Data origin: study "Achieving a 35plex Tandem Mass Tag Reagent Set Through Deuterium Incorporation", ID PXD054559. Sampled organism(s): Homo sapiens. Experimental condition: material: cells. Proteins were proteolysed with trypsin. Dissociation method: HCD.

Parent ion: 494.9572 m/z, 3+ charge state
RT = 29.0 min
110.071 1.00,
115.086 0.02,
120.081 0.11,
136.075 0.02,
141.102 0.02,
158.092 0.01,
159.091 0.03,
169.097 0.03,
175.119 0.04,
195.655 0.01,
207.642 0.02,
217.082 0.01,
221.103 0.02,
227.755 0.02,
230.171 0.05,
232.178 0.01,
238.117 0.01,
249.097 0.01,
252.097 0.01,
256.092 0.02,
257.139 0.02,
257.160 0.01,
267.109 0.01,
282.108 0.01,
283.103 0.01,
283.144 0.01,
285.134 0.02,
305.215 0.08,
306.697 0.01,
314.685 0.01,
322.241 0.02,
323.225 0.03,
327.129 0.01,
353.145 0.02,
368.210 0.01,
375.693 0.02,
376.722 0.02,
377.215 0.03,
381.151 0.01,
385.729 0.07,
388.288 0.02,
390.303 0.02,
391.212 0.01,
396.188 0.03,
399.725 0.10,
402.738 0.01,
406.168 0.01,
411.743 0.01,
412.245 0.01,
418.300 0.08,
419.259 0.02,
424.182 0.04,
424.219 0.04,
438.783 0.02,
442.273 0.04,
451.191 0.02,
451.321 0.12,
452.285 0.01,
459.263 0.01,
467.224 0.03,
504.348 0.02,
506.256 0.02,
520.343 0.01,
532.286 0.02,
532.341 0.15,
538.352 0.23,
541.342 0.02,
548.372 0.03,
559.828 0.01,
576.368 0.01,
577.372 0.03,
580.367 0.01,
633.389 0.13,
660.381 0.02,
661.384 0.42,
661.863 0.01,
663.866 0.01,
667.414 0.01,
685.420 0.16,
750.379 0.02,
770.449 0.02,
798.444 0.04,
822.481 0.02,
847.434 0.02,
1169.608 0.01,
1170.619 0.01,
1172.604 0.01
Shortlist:
* (tmtpro)-LNEHFSK(tmtpro) - probable, 95%
Elemental formula: C55[13C]14H109N13[15N]4O18 | Precursor mass error: +0.7 ppm | Cleavages seen: 6 of 6 | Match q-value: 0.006 | Protein match: RNA-binding protein 27 (RBM27, Q9P2N5) | Location: 617-623 | Taxon: Homo sapiens | Measured neutral mass: 1481.850 Da | Residues the ladder does not order: none
Fragment annotation: 451.32: y1; 538.35: y2; 685.42: y3; 822.48: y4; 411.74: y4++; 418.30: b1; 532.34: b2; 661.38: b3; 798.44: b4; 399.73: b4++; 520.34: y2-H2O; 667.41: y3-H2O; 402.74: y4-H2O++; 391.21: b4-NH3++; 390.30: a1; 504.35: a2; 633.39: a3; 770.45: a4; 249.10: int EH-H2O; 257.14: int HF-CO; 267.11: int EH; 285.13: int HF; 381.15: int NEH; 110.07: immonium H; 120.08: immonium F; 305.22: cleaved tag